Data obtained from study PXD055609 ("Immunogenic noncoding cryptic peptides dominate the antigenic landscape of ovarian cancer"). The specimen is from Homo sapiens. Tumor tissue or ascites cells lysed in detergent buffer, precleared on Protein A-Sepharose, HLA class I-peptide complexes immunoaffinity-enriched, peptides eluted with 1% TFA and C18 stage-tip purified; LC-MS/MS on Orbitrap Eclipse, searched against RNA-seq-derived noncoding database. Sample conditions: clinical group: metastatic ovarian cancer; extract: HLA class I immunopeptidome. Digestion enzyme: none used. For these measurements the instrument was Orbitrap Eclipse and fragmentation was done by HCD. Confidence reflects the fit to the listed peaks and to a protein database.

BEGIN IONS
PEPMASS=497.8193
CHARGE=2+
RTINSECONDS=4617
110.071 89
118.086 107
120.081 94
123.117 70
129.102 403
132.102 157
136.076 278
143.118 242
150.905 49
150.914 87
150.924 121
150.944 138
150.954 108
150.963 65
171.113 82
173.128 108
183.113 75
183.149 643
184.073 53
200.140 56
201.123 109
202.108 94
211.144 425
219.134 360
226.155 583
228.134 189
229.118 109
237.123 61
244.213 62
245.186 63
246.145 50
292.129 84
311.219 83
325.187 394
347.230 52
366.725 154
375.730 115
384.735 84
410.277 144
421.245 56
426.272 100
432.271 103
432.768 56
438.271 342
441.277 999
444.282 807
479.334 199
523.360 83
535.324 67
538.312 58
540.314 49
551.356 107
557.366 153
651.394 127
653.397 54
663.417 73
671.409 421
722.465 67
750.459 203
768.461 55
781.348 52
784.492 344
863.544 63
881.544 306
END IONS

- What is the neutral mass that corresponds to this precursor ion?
  Applying (m/z − 1.00728) × 2 yields 993.624 Da.

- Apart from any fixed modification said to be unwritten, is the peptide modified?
  No modifications to list.

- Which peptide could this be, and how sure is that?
  - IPLNLPKSL	secure

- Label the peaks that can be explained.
  132.10: y1, 183.15: a2, 200.14: int. LN-CO, 201.12: y2-H2O, 211.14: b2, 219.13: y2, 226.16: int. PK, 228.13: int. LN, 325.19: int. PLN, 347.23: y3, 410.28: a4, 421.25: b4-NH3, 426.27: y4-H2O, 432.27: b8++, 432.77: y8-NH3++, 438.27: b4, 441.28: y8++, 444.28: y4, 523.36: a5, 535.32: int. PLNLP, 551.36: b5, 557.37: y5, 653.40: y6-H2O, 663.42: int. PLNLPK, 671.41: y6, 784.49: y7, 863.54: b8, 881.54: y8

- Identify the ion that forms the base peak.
  The ion at m/z 441.277 is y8++, corresponding to the last 8 residues (PLNLPKSL), charge 2+.